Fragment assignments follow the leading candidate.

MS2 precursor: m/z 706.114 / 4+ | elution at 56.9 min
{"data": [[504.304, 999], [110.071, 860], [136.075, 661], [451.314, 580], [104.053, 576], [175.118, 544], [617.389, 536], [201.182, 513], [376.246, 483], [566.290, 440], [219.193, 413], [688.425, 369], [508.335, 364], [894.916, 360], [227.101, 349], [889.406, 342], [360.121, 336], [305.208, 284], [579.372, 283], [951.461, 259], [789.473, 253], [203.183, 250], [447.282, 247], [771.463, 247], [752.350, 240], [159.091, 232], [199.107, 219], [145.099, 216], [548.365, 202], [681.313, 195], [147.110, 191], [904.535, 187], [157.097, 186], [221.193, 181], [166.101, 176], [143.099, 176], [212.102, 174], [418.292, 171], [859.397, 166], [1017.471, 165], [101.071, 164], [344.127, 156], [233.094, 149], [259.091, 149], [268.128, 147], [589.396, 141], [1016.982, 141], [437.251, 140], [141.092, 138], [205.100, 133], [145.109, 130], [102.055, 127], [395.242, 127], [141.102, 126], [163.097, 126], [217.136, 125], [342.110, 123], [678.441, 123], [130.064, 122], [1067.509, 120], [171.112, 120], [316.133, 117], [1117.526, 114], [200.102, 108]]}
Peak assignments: 102.06 immonium E | 104.05 immonium M | 110.07 immonium H | 136.08 immonium Y | 171.11 internal GL | 175.12 y1 | 205.10 internal TM-CO | 233.09 internal TM | 376.25 b1 | 437.25 y3 | 447.28 b2 | 504.30 b3 | 566.29 y4 | 589.40 a4 | 617.39 b4 | 681.31 y5 | 688.43 b5 | 752.35 y6 | 771.46 b6-H2O | 789.47 b6 | 859.40 y14 2+ | 889.41 y7 | 894.92 y15 2+ | 951.46 y16 2+ | 1016.98 y17 2+ | 1067.51 y18 2+ | 1117.53 y9
Best candidate: [iTRAQ8plex]-AAGLATMIATMRPDIDHADEYVR
Confidence in the match: 0.99
Other contenders: nothing close
Elemental formula: C114[13C]7H197N34[15N]O38S2; Matched intensity: 53%; Backbone bonds with an ion: 16 of 22; Neutral mass: 2820.427 Da; Order not fixed by the main ion series: T10-D14, I15-D16, Y21-V22

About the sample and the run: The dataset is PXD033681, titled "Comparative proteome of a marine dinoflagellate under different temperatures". The sample material stems from Prorocentrum donghaiense. Conditions of this sample: material: cells; medium: K medium in filtered seawater (30 psu); itraq mix: 19, 22, 25 and 28 °C, two biological replicates each. Proteolysis was carried out with trypsin. Setup: Q Exactive, HCD.